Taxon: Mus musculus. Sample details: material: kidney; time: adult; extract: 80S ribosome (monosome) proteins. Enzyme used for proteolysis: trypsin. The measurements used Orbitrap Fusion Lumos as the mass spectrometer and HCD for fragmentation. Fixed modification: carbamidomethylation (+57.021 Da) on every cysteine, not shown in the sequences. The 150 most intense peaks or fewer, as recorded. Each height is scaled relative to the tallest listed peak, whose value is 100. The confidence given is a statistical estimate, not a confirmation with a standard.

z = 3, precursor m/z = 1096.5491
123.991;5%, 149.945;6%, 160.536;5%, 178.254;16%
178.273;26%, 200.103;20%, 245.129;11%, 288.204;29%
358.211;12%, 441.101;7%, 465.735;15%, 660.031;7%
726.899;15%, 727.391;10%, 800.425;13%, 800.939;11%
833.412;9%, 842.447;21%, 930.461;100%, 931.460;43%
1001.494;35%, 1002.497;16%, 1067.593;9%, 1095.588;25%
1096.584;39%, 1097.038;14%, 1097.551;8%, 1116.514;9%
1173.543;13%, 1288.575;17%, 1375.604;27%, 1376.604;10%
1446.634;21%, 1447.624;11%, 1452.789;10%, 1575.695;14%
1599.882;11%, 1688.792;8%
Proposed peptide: AQLSQGTRPGVPFLFLEASDGDAPGTANSDLR (highly likely)
PTMs: none
Elemental formula: C142H223N41O49
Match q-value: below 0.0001
Source protein: Cadherin-16 (Cdh16, O88338)
Location: 135-166
Observed mass: 3286.625 Da
Order taken from the database: A1-Q2, L3-R8, P9-L14, G25-D30, L31-R32
Ions assigned:
ion	m/z
b2+	200.103
PF internal	245.129
y2+	288.204
PFL internal	358.211
y9++	465.735
b14++	726.899
b15++	800.425
y8+	833.412
b8+	842.447
y9+	930.461
y9+ isotope	931.460
y10+	1001.494
y10+ isotope	1002.497
y11+	1116.514
y12+	1173.543
y13+	1288.575
y14+	1375.604
y14+ isotope	1376.604
y15+	1446.634
b14+	1452.789
y16+	1575.695
b15+	1599.882
y17+	1688.792